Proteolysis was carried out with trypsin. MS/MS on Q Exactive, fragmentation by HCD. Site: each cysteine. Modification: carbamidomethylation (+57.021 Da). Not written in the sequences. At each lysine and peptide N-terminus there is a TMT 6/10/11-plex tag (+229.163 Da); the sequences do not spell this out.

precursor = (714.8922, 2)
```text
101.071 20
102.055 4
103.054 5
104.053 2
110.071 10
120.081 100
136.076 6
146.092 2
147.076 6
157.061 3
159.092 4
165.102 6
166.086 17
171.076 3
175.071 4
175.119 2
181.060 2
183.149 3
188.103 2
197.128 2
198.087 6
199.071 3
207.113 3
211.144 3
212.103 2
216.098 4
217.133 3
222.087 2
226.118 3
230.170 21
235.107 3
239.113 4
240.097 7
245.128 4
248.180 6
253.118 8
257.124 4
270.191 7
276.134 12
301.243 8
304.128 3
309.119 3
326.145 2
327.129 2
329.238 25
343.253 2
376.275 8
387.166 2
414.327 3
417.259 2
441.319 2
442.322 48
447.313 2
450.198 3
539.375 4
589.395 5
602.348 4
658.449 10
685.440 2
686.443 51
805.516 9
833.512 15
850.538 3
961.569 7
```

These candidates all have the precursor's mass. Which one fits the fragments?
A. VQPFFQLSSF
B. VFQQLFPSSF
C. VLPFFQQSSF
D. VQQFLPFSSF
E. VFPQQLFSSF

The answer is C. Matched b and y fragment ions: 3 for A, 3 for B, 8 for C, 3 for D and 3 for E.

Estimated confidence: 0.99
Annotation:
* 101.071 = Q immonium
* 120.081 = F immonium
* 147.076 = SS-28 internal
* 157.061 = SS-18 internal
* 166.086 = y1
* 175.071 = SS internal
* 183.149 = LP-28 internal
* 188.103 = QS-28 internal
* 198.087 = QS-18 internal
* 211.144 = LP internal
* 216.098 = QS internal
* 217.133 = PF-28 internal
* 230.170 = intact tag
* 235.107 = y2-18
* 245.128 = PF internal
* 253.118 = y2
* 257.124 = QQ internal
* 276.134 = FQ internal
* 301.243 = a1
* 329.238 = b1
* 414.327 = a2
* 442.322 = b2
* 450.198 = y4-18
* 539.375 = b3
* 658.449 = a4
* 686.443 = b4
* 805.516 = a5
* 833.512 = b5
* 961.569 = b6